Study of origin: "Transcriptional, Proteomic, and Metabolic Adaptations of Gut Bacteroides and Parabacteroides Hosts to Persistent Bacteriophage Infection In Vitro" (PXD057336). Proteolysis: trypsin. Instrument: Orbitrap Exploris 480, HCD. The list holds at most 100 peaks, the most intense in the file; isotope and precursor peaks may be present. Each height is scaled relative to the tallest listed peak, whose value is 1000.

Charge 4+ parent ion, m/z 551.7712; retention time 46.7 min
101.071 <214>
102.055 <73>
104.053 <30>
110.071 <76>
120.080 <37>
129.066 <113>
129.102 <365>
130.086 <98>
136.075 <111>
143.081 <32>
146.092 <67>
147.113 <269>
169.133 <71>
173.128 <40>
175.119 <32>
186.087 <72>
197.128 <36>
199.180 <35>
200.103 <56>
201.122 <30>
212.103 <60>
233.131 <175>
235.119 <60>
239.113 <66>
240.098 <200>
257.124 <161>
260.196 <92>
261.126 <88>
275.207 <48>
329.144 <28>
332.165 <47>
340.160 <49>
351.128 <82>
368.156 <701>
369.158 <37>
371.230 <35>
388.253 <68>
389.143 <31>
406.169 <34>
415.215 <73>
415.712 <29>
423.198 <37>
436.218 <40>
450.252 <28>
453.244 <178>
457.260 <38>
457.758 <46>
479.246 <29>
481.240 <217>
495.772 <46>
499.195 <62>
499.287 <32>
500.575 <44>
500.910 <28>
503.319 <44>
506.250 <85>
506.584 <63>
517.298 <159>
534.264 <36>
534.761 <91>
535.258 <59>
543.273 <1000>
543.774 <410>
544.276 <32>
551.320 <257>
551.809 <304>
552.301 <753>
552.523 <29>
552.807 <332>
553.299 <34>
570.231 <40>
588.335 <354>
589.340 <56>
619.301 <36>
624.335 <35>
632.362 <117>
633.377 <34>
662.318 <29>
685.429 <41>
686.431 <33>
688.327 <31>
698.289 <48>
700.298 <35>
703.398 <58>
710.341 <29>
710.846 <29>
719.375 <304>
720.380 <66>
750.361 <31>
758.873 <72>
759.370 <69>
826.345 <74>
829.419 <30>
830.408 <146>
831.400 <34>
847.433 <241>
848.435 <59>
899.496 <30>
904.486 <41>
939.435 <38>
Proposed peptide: M[+15.9949]LAQLDPHSTYNNAEEVKK, 0.99
Elemental formula: C94H150N26O33S | Precursor mass error: -1.0 ppm | Explained intensity: 21% | Backbone bonds with an ion: 9 of 18 | Measured neutral mass: 2203.056 Da
Peak annotations: 129.102 (y1-H2O) | 147.113 (y1) | 101.071 (imm Q) | 233.131 (a2) | 632.362 (y5) | 136.075 (imm Y) | 130.086 (y1-NH3) | 261.126 (b2) | 506.250 (y13³⁺) | 110.071 (imm H) | 102.055 (imm E) | 758.873 (y13²⁺) | 759.370 (y13²⁺ 13C) | 506.584 (y13³⁺ 13C) | 703.398 (y6) | 275.207 (y2) | 332.165 (b3) | 503.319 (y4) | 197.128 (b2-CH4SO) | 624.335 (b6-CH4SO) | 688.327 (b6) | 750.361 (y13-NH3²⁺) | 104.053 (imm M) | 710.846 (y12²⁺ 13C) | 710.341 (y12²⁺)